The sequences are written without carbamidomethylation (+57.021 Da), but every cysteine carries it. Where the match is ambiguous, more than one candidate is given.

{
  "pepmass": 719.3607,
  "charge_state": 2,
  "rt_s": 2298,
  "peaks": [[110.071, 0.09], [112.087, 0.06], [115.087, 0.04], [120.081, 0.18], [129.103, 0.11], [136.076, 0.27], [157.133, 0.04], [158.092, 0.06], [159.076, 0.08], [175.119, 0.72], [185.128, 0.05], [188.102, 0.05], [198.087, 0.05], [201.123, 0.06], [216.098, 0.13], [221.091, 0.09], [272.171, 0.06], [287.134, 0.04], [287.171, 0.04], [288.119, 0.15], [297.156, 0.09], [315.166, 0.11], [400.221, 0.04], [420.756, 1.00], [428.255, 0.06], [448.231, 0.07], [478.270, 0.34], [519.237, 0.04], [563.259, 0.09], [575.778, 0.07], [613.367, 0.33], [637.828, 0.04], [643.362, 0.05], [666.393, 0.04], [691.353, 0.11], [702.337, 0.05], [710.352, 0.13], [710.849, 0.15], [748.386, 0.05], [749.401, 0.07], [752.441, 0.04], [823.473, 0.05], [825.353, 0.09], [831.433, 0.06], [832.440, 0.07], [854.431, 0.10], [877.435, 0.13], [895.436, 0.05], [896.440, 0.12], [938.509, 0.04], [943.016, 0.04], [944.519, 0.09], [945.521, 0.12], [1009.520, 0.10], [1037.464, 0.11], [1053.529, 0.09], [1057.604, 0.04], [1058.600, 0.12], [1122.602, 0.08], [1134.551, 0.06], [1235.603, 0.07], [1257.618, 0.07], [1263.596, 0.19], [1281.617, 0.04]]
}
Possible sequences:
1) YGFDDARPVLER (confidence 0.99)
Mods: none; Monoisotopic mass: 1436.7048 Da; Precursor mass error: +1.4 ppm; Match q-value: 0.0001; Source protein: Chorismate synthase (aroC, Q0RF70); Protein's organism: Frankia alni; Order not shown by the fragments: F3-D4, A6-R7, P8-L10
Identified fragments: 112.087 = immonium R-NH3 | 120.081 = immonium F | 136.076 = immonium Y | 158.092 = y(1)-NH3 | 175.119 = y(1) | 221.091 = b(2) | 287.134 = y(2)-NH3 | 400.221 = y(3)-NH3 | 420.756 = y(7)++ | 478.270 = y(8)++ | 613.367 = y(5) | 637.828 = y(11)++ | 710.352 = parent-H2O++ | 710.849 = parent-NH3++ | 752.441 = y(6)-NH3 | 823.473 = y(7)-NH3 | 825.353 = b(7) | 938.509 = y(8)-NH3 | 1053.529 = y(9)-NH3 | 1134.551 = b(10) | 1235.603 = a(11) | 1257.618 = y(11)-NH3 | 1263.596 = b(11)

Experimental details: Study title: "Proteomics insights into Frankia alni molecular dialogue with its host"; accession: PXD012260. The sample was sourced from Frankia alni ACN14a. Enzyme: trypsin. What were the spectra measured on? Q Exactive.